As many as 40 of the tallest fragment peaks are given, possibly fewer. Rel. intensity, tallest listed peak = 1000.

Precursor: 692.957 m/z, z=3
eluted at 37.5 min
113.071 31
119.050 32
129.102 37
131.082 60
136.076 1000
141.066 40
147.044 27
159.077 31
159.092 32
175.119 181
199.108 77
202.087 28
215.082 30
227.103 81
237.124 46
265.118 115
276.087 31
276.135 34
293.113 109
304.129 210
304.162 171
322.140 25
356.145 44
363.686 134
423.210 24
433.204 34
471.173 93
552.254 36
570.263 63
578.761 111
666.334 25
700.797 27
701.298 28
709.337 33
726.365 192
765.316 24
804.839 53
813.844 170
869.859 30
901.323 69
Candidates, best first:
#1 GTYEPEEDWEDHREER | 99%
PTMs: none; Formula: C87H121N25O35; Monoisotopic mass: 2075.8457 Da; Share of listed intensity explained: 89%; Backbone bonds with an ion: 10 of 15; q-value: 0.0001; Neutral mass: 2075.849 Da
Assigned peaks:
131.08	a2
136.08	imm(Y)
141.07	b2-H2O
159.08	b2
159.09	imm(W)
175.12	y1
199.11	int(EP-CO)
227.10	int(EP)
237.12	int(TY-CO)
265.12	int(TY)
293.11	int(YE)
304.13	b3-H2O
304.16	y2
322.14	b3
356.15	int(EPE)
363.69	y5^2
423.21	int(HRE)
433.20	y3
471.17	int(PEED)
552.25	int(HREE)
578.76	y8^2
700.80	y10^2
701.30	y10^2 13C
709.34	y5-NH3
726.37	y5
765.32	y11^2
804.84	y12-H2O^2
813.84	y12^2
869.86	y13-NH3^2

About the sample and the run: Taxonomy: Mus musculus. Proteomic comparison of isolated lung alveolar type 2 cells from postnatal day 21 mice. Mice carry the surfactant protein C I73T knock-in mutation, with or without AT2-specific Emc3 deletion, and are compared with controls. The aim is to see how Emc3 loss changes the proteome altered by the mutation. Recorded for this sample: strain: C57BL/6J; material: isolated lung alveolar type 2 cells; genotype: Sftpc I73T knock-in (I73T/CreERT). Enzyme used for proteolysis: trypsin. Recorded with HCD fragmentation (instrument: Q Exactive HF).